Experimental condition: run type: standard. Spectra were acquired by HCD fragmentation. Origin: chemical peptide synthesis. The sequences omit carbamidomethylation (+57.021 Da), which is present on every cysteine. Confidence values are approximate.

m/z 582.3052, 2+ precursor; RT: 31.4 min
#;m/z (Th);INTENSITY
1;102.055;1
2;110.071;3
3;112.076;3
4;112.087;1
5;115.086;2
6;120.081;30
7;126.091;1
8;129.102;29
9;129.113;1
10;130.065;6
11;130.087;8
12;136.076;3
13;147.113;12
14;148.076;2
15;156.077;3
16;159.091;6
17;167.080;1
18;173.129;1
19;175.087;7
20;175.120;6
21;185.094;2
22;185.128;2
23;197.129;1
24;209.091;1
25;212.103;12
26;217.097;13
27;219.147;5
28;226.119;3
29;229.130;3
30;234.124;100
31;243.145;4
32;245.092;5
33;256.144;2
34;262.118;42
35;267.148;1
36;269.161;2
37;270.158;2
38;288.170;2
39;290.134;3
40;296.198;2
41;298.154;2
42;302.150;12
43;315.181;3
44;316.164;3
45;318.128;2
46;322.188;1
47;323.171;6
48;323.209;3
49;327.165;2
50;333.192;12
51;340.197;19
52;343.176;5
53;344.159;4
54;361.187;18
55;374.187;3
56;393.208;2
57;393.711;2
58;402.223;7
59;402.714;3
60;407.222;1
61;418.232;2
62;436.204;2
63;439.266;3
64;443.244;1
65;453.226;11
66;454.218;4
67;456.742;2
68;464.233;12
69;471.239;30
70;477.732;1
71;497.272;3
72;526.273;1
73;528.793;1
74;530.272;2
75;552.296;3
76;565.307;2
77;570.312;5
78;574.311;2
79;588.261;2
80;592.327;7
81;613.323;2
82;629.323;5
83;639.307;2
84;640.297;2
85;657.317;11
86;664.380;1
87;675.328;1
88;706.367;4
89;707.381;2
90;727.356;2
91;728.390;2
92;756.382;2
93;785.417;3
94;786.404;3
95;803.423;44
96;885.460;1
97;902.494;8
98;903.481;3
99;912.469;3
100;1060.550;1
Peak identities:
234.124	a(2)
803.423	y(6)
262.118	b(2)
471.239	int(PNKM)
120.081	imm(F)
129.102	y(1)-H2O
340.197	int(PNK)
361.187	b(3)
333.192	y(2)
212.103	int(PN)
147.113	y(1)
464.233	y(3)
657.317	int(PNKMW)
902.494	y(7)
130.087	y(1)-NH3
592.327	y(4)
159.091	imm(W)
245.092	b(2)-NH3
343.176	b(3)-H2O
706.367	y(5)
344.159	b(3)-NH3
243.145	int(NK)
786.404	y(6)-NH3
316.164	y(2)-NH3
439.266	int(VPNK)
290.134	int(MW-CO)
315.181	y(2)-H2O
374.187	int(NKM)
318.128	int(MW)
197.129	int(VP)
885.460	y(7)-NH3
Potential peptides: {"NFVPNKMWK": "99%"}
Formula: C55H82N14O12S
Calculated monoisotopic mass: 1162.5957 Da
Share of listed intensity explained: 69%
Cleavages seen: 7 of 8
Order not fixed by the main ion series: N1-F2